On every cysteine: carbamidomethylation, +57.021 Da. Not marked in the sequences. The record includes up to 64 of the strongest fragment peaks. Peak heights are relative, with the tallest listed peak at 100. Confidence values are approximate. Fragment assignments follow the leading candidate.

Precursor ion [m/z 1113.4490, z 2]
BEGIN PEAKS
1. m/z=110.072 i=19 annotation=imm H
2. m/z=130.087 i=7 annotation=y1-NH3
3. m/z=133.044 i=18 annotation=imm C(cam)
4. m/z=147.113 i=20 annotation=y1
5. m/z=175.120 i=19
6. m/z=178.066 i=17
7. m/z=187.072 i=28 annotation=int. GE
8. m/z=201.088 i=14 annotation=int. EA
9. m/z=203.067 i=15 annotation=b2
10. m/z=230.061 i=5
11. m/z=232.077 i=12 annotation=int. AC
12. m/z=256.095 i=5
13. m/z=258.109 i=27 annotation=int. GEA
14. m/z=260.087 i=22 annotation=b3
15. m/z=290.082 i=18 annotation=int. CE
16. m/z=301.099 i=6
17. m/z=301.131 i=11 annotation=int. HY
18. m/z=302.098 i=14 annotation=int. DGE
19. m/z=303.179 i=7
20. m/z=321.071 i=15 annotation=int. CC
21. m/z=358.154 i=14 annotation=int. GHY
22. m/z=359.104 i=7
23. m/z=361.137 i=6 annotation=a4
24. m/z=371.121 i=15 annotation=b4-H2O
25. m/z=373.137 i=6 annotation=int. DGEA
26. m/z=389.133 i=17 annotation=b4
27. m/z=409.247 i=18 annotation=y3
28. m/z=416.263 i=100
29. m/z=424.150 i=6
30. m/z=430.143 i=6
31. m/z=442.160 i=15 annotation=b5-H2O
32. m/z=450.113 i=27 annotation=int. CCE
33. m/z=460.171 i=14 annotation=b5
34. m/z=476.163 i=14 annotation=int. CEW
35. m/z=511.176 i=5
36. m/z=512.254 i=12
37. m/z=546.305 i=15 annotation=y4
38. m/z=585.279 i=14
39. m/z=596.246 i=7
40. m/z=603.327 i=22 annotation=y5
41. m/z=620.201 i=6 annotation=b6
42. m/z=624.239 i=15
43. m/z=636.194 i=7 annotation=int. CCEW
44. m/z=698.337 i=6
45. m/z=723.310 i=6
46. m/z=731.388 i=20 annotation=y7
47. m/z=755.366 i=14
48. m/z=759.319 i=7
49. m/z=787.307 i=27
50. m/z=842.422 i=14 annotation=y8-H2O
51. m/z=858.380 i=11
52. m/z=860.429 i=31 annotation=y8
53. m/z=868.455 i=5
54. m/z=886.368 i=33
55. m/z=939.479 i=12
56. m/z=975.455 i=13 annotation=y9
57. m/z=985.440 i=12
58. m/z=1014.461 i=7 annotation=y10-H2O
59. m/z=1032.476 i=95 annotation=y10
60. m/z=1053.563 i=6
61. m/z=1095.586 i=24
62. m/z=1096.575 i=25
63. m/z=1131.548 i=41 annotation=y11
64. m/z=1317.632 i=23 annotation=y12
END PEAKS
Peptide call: SDGEACCEWVGDEGAGHYVK
Match probability: 0.99
Mods: only the fixed ones | Precursor mass error: +2.0 ppm | Order not shown by the fragments: S1-D2, C7-E8, G14-A15, Y18-V19

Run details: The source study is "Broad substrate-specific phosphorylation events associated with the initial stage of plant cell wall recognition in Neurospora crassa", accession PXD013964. Derived from Neurospora crassa. The proteins were cleaved with trypsin. Data were collected on Q Exactive.